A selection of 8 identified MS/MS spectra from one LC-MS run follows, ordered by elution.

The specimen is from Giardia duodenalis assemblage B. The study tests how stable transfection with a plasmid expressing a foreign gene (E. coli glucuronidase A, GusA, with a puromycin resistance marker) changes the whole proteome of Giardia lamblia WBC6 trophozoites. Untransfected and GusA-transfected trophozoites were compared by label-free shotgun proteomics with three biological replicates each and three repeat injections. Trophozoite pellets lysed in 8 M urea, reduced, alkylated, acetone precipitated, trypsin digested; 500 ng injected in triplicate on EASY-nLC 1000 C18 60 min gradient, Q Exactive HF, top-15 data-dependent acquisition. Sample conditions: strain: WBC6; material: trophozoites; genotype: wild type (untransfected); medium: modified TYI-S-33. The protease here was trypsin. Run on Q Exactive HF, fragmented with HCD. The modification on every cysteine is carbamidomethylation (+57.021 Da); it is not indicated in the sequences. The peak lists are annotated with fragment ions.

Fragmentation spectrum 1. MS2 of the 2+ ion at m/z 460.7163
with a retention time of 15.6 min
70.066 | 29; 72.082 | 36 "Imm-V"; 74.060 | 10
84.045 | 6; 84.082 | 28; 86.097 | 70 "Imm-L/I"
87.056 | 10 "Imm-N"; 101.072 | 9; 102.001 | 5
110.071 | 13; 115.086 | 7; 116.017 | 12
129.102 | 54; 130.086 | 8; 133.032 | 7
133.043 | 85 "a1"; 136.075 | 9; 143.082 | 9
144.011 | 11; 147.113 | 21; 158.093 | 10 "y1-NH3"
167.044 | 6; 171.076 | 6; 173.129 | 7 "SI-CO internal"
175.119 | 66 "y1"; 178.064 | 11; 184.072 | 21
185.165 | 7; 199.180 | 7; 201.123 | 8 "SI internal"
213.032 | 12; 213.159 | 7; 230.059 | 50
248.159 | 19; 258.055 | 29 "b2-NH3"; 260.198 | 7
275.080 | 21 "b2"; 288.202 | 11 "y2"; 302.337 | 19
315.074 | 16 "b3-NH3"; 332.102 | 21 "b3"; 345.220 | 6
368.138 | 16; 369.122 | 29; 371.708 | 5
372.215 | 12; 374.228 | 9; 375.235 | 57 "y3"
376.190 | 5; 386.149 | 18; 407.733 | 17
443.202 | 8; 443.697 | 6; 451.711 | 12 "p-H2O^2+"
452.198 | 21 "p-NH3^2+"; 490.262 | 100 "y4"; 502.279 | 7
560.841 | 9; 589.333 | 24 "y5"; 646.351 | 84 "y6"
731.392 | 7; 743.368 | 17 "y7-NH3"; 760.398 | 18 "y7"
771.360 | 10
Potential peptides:
1. CNGVDSIR [99%]
Mods: only the fixed ones; Chemical formula: C35H61N13O14S; Monoisotopic mass: 919.4182 Da; Cleavages seen: 7 of 7; Protein: Kinase/ NEK (QR46_0960, A0A132NY57); Position in protein: 784-791; Measured neutral mass: 919.418 Da

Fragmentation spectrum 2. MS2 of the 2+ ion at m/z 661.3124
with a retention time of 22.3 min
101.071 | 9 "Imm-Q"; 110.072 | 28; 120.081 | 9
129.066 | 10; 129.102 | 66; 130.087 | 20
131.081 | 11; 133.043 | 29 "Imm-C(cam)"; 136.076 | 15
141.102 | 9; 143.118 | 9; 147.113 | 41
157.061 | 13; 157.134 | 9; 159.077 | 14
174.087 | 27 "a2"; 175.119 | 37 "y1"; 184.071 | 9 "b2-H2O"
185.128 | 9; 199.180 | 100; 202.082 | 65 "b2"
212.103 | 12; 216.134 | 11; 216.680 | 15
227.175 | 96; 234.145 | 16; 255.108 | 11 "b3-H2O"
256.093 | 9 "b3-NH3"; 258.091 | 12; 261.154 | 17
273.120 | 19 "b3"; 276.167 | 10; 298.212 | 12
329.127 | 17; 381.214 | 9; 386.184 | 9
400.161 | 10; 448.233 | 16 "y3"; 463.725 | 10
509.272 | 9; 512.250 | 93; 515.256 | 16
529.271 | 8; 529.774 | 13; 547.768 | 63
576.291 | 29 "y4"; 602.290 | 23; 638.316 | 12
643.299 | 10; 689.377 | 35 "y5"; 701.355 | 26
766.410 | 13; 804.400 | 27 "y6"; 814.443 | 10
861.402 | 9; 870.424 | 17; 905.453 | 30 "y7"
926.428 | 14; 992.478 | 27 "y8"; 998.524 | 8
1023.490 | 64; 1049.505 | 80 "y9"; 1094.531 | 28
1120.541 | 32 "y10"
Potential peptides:
1. NSAGSTDIQCLR [99%]
Mods: only the fixed ones; Chemical formula: C51H88N18O21S; Monoisotopic mass: 1320.6092 Da; Cleavages seen: 9 of 11; Measured neutral mass: 1320.610 Da
Probable second peptide in the scan: LIAPCKEQFSK (2+), giving y1 147.113, b2 227.175, y2 234.145, b3 298.212, y3 381.214, y4 509.272, y5 638.316, y6 766.410, y8 1023.490, y9 1094.531

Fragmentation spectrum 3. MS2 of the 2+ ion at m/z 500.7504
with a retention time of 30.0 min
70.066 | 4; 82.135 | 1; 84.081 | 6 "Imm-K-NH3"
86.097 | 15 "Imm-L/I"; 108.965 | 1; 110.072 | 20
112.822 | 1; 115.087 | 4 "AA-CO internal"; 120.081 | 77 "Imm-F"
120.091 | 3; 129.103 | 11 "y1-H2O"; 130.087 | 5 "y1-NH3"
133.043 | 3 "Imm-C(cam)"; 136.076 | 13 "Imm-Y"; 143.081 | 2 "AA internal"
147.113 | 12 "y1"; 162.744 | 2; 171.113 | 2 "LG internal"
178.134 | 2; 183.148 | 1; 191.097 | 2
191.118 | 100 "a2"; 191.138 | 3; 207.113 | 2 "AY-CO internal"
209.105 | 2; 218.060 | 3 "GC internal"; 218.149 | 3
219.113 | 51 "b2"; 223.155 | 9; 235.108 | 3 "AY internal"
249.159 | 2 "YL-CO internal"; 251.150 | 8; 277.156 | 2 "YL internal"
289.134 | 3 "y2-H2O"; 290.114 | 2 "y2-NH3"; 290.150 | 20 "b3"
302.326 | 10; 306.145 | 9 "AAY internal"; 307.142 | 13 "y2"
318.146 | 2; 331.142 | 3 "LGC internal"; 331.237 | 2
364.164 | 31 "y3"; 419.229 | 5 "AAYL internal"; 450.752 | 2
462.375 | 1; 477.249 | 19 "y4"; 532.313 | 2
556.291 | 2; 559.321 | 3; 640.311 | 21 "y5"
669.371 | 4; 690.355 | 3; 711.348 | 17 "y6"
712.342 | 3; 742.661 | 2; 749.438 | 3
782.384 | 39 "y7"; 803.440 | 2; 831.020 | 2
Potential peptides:
1. AFAAYLGCK [99%]
Mods: only the fixed ones; Chemical formula: C46H69N11O12S; Monoisotopic mass: 999.4848 Da; Cleavages seen: 7 of 8; Measured neutral mass: 999.486 Da

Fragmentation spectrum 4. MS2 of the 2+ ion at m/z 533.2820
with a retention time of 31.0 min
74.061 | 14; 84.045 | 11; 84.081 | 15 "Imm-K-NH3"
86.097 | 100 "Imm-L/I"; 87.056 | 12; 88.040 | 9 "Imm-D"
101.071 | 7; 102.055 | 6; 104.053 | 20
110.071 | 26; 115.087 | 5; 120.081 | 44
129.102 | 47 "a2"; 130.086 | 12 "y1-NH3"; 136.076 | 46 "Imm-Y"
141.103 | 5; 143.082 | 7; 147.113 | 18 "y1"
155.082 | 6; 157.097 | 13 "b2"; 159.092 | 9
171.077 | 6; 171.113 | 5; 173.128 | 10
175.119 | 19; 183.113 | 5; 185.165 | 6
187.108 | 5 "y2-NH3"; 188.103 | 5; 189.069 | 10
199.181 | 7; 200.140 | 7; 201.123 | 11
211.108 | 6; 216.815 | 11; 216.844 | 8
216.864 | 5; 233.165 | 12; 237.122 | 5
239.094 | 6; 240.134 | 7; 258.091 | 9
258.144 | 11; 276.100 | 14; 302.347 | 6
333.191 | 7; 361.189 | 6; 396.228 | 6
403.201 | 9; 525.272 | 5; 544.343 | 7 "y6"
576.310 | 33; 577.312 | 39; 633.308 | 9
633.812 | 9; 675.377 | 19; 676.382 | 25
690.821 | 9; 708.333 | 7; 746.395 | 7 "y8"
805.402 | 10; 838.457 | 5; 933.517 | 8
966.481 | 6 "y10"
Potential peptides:
1. VGYSDLGGLGK [99%]
Mods: none; Chemical formula: C47H76N12O16; Monoisotopic mass: 1064.5502 Da; Cleavages seen: 5 of 10; Measured neutral mass: 1064.549 Da

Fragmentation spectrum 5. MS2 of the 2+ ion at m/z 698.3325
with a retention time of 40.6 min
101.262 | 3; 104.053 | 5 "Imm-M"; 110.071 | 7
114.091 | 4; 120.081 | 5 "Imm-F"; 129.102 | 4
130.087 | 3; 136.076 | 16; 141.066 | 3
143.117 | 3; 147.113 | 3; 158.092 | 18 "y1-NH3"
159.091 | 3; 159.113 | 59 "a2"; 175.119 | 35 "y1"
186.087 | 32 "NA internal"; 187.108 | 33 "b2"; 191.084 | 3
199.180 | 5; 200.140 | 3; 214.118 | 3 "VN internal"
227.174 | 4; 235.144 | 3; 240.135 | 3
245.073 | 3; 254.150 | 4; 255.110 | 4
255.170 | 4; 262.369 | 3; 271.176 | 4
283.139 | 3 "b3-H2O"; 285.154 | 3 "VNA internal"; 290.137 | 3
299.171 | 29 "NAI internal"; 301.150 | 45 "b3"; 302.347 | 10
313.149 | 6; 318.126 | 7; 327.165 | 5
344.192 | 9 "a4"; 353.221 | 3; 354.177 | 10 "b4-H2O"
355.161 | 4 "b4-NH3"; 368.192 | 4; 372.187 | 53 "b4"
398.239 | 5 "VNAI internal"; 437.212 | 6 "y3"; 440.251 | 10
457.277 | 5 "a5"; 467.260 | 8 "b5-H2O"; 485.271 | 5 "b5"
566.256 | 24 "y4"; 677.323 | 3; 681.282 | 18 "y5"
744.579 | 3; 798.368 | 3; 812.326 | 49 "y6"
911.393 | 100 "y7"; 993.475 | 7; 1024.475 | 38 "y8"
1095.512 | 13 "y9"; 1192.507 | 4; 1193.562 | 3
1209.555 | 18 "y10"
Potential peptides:
1. SVNAIVMDEFDR [99%]
Mods: none; Chemical formula: C59H94N16O21S; Monoisotopic mass: 1394.6500 Da; Cleavages seen: 9 of 11; Measured neutral mass: 1394.650 Da

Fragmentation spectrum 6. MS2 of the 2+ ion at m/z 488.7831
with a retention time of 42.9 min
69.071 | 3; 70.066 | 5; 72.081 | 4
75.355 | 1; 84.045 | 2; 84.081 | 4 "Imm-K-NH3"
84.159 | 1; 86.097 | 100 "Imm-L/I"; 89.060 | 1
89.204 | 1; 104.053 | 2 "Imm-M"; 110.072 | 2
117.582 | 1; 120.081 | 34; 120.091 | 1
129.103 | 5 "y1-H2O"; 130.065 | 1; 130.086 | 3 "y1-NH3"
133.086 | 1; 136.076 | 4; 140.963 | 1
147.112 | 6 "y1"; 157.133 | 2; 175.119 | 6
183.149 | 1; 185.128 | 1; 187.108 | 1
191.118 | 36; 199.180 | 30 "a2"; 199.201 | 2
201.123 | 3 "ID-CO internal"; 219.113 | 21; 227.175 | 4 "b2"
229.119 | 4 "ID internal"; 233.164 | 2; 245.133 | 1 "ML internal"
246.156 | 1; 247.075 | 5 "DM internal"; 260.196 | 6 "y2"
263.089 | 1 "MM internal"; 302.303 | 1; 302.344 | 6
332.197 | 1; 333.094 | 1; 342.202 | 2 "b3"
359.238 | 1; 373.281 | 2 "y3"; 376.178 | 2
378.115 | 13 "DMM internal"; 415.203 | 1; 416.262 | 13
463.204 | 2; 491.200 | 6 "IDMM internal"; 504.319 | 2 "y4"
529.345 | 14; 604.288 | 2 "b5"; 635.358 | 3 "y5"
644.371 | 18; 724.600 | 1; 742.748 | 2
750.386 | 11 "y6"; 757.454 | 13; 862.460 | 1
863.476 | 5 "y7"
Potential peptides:
1. IIDMMLIK [99%]
Mods: none; Chemical formula: C44H81N9O11S2; Monoisotopic mass: 975.5497 Da; Cleavages seen: 7 of 7; Protein: non-specific serine/threonine protein kinase (QR46_0876, A0A132NYC7); Position in protein: 252-259; Measured neutral mass: 975.552 Da
Probable second peptide in the scan: AFLDIGLAR (2+), giving y1 175.119, b2 219.113, y2 246.156, b3 332.197, y3 359.238, y4 416.262, y5 529.345, y6 644.371, y7 757.454

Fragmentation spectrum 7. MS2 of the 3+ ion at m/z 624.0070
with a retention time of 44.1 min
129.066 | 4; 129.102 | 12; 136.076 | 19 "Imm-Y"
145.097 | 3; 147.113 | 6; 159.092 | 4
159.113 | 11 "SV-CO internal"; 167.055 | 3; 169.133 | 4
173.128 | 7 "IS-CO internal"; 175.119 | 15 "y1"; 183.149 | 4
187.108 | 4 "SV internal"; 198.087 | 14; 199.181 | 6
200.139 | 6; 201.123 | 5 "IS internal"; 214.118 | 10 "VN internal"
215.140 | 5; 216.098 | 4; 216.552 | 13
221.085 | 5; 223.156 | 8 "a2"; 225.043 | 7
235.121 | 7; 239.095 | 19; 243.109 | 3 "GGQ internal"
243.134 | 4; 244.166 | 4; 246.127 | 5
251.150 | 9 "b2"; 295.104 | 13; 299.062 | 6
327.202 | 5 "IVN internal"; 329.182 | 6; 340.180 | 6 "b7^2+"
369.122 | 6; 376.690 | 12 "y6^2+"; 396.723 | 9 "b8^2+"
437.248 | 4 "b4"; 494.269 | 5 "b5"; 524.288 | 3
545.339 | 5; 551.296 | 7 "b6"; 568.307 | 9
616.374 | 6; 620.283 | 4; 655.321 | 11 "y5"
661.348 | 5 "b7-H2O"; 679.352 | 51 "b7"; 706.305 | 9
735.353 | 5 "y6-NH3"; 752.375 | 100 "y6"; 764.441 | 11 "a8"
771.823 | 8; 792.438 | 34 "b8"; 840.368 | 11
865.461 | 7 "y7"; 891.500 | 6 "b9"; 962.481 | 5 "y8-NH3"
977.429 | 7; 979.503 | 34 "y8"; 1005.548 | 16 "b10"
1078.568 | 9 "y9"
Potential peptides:
1. HISVGGQIVNIPSYMVR [99%]
Mods: none; Chemical formula: C83H136N24O23S; Monoisotopic mass: 1868.9931 Da; Cleavages seen: 11 of 16; Measured neutral mass: 1868.999 Da

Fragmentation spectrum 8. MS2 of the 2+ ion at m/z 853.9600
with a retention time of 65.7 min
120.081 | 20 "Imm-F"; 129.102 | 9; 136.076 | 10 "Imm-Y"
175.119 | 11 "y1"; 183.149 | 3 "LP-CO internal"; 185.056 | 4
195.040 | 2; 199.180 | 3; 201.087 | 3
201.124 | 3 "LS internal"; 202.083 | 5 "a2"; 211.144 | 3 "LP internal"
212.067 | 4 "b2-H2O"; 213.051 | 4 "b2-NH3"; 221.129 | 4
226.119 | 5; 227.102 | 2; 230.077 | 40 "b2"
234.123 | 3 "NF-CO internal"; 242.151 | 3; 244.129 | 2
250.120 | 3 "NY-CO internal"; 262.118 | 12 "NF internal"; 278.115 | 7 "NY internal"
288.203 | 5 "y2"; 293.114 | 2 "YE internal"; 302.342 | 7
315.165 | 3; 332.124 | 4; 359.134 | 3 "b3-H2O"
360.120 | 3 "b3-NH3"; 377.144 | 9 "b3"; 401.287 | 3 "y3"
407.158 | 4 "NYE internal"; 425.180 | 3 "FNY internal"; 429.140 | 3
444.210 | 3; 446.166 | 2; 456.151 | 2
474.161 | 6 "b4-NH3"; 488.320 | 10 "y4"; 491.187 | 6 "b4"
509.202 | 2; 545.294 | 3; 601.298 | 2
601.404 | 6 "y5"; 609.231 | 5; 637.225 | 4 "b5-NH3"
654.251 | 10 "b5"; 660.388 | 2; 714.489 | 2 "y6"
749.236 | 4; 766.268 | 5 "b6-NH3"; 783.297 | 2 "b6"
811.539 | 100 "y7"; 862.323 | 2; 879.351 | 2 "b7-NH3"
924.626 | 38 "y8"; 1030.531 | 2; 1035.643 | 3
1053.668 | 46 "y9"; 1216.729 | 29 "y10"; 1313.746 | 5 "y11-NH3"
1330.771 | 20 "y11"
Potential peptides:
1. DNFNYELPILSILR [99%]
Mods: none; Chemical formula: C79H123N19O23; Monoisotopic mass: 1705.9039 Da; Cleavages seen: 12 of 13; Protein: GTP-binding nuclear protein (QR46_3128, A0A132NSD0); Position in protein: 166-179; Measured neutral mass: 1705.905 Da